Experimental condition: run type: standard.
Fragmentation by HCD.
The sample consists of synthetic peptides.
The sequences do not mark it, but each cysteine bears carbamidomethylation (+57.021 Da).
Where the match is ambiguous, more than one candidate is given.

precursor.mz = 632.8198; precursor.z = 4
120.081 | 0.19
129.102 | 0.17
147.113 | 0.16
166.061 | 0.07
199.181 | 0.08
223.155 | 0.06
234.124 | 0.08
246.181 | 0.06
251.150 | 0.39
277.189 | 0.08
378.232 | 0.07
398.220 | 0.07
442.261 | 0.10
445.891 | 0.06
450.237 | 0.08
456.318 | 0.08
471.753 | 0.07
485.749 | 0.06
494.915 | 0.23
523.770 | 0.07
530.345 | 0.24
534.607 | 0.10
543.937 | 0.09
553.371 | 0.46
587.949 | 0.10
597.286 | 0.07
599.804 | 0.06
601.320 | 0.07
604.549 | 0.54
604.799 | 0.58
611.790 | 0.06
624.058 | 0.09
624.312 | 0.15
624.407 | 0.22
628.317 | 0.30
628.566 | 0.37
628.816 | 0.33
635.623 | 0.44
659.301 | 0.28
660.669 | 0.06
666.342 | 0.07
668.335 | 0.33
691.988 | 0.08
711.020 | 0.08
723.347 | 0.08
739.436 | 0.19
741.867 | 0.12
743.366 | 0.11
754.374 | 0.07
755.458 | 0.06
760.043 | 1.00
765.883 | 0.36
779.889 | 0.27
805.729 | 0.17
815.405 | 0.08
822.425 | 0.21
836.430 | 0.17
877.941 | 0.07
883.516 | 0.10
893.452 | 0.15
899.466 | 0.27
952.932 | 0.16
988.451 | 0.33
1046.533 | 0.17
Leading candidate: LHFCGKNIIDHFFCDAPPLVK
Posterior probability: 99%
Error: -0.1 ppm
Backbone bonds with an ion: 17 of 20
Neutral mass: 2527.250 Da
Order taken from the database: C4-K6, P18-L19
Explained peaks: 120.081: F immonium, 129.102: y1-H2O, 147.113: y1, 223.155: a2, 246.181: y2, 251.150: b2, 277.189: y5++, 398.220: b3, 445.891: b11+++, 450.237: y8++, 456.318: y4, 485.749: b8++, 494.915: b12+++, 523.770: y9++, 543.937: b13+++, 553.371: y5, 597.286: b14+++, 599.804: b10++, 604.549: y20++++, 604.799: y20++++ isotope, 624.407: y6, 628.317: parent-H2O++++, 628.566: parent-NH3++++, 628.816: parent-NH3++++ isotope, 635.623: b15+++, 659.301: b16+++, 668.335: b11++, 711.020: y18+++, 723.347: y12++, 739.436: y7, 741.867: b12++, 743.366: b6, 760.043: y19+++, 779.889: y13++, 805.729: y20+++, 815.405: b13++, 836.430: y14++, 893.452: y15++, 899.466: y8, 952.932: b15++, 988.451: b16++, 1046.533: y9